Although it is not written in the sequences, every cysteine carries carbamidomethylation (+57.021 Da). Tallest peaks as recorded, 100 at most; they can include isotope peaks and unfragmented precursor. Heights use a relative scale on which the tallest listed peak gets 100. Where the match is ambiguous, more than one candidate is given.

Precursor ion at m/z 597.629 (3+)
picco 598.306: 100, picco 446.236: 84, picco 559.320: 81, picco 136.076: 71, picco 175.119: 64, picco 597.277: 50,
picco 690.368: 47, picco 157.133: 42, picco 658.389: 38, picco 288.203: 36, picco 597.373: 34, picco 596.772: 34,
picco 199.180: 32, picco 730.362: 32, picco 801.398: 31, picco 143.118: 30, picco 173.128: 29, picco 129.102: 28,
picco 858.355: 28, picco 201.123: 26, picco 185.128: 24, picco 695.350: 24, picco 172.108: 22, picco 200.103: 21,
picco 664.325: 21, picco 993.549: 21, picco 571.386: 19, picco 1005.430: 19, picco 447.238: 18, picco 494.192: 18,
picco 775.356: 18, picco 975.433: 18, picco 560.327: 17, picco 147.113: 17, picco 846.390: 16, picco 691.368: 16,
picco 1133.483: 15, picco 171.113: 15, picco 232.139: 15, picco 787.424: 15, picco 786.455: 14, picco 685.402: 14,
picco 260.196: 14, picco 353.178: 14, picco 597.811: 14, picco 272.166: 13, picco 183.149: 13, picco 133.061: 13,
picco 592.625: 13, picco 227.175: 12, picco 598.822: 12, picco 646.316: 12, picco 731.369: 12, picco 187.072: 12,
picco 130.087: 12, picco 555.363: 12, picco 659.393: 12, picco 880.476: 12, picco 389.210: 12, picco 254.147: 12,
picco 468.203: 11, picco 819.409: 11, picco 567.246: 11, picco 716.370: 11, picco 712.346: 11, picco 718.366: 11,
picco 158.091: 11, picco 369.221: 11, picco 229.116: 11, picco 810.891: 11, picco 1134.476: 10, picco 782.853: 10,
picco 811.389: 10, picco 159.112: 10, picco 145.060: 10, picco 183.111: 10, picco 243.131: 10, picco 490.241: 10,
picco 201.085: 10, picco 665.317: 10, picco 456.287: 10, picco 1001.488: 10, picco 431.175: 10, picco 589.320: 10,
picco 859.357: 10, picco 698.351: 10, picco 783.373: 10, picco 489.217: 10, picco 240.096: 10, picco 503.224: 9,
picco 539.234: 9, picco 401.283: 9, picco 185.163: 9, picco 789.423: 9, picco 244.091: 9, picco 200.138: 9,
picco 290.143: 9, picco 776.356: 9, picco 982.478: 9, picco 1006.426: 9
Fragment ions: 175.119 (y(1)+) | 290.143 (y(2)+) | 389.210 (y(3)+) | 446.236 (y(4)+) | 559.320 (y(5)+) | 658.389 (y(6)+) | 786.455 (y(7)+) | 145.060 (b(2)+) | 858.355 (b(8)+) | 1005.430 (b(9)+) | 503.224 (b(9)++) | 1133.483 (b(10)+) | 567.246 (b(10)++) | 158.091 (y(1)-NH3+) | 664.325 (b(12)-H2O++) | 136.076 (Y immonium) | 447.238 (y(4)+ iso1) | 560.327 (y(5)+ iso1) | 659.393 (y(6)+ iso1) | 859.357 (b(8)+ iso1) | 1006.426 (b(9)+ iso1)
Interpretation: SGSGYKDYFQVLGVDR
Match confidence: very high
Next best: none in contention
PTMs: none
Elemental formula: C80H119N21O26
Calculated mass: 1789.8635 Da
Explained intensity: 29%
Bonds covered: 9 of 15
Precursor neutral mass: 1789.865 Da
Residues the ladder does not order: S1-G2, S3-Y8

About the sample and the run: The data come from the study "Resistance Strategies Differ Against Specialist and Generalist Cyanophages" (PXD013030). Recorded for this sample: organism: Synechococcus; treatment: uninfected. Proteins were cut into peptides with trypsin. Data were collected with HCD fragmentation on Q Exactive.